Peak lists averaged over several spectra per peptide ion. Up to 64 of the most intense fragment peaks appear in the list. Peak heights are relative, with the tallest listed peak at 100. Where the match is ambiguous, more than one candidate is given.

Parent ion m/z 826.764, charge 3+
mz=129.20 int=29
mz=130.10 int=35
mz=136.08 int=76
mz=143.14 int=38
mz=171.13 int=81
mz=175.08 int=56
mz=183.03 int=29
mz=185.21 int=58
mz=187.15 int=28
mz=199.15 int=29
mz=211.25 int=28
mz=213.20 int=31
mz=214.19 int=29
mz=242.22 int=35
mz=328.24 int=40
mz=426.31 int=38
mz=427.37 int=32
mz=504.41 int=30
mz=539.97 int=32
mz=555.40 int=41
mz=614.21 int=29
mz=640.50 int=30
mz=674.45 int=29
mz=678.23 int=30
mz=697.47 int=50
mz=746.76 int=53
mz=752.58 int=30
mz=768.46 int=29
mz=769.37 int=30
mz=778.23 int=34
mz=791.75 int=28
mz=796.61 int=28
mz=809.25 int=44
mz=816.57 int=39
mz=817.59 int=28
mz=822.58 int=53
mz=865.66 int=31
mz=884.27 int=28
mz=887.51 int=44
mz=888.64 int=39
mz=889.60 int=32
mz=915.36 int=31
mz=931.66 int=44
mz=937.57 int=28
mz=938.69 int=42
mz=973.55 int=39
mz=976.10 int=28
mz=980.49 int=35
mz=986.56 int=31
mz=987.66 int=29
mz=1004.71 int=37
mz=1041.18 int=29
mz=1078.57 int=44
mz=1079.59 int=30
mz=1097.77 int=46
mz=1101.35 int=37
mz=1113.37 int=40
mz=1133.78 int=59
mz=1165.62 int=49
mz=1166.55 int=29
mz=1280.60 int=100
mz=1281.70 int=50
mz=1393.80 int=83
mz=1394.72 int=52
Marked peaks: imm Y = 136.08 | a2 = 143.14 | b2 = 171.13 | y1 = 175.08 | y3^2+ = 185.21 | b4^2+ = 199.15 | y4 = 426.31 | y9^2+ = 539.97 | y5 = 555.40 | y16^3+ = 614.21 | y12^2+ = 697.47 | y13^2+ = 746.76 | b9 = 752.58 | y7 = 768.46 | y8 = 931.66 | b11 = 986.56 | y9 = 1078.57 | y9 iso1 = 1079.59 | y10 = 1165.62 | y10 iso1 = 1166.55 | y11 = 1280.60 | y11 iso1 = 1281.70 | y12 = 1393.80 | y12 iso1 = 1394.72
Shortlist:
1) VALLGGAGLYAVLN[Deamidated]SFYNVEGGHR 80%
2) VALLGGAGLYAVLNSFYN[Deamidated]VEGGHR 15%
The site of the modification is ambiguous.

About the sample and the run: The material is from Zea mays. For these spectra the fragmentation method was HCD. Fragment masses are of low resolution, good to about 0.5 m/z.